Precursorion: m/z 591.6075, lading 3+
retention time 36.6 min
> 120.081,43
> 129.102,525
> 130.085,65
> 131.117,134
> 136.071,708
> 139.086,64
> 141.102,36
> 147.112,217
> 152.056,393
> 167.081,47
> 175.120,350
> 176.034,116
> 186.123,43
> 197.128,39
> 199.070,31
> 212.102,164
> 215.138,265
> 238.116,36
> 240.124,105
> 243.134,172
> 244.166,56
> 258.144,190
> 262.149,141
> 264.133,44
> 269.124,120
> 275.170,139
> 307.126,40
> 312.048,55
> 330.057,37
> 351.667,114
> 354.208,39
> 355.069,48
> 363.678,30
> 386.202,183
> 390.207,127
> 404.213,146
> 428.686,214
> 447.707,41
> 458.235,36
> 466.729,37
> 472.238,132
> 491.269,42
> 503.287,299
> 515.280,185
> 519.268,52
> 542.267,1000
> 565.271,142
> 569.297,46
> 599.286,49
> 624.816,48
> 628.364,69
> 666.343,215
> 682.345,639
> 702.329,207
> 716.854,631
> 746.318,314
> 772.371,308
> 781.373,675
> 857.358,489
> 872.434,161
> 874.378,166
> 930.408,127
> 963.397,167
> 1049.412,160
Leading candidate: IES[+79.9663]PERTDVYVEQK
Est. probability: 98%
Chemical formula: C73H118N19O30P; Mass error: -1.3 ppm; Explained intensity: 35%; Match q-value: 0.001; From protein: Zinc finger and BTB domain-containing protein 34 (ZBTB34, Q8NCN2)
Fragment matches: y13-H3PO4 2+ = 781.373; y11 2+ = 682.345; y12-H3PO4 2+ = 716.854; y1-H2O = 129.102; a2 = 215.138; y1 = 147.112; y5 = 666.343; y2-NH3 = 258.144; y3-H2O = 386.202; b2 = 243.134; y3 = 404.213; y2 = 275.170; y1-NH3 = 130.085; y10-H2O 2+ = 624.816; y9 2+ = 569.297

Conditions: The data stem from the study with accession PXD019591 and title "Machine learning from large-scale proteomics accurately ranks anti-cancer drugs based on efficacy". The sample was sourced from Homo sapiens. Experimental condition: material: cancer cell line. Digestion of the proteins employed trypsin. Data acquired on Q Exactive Plus.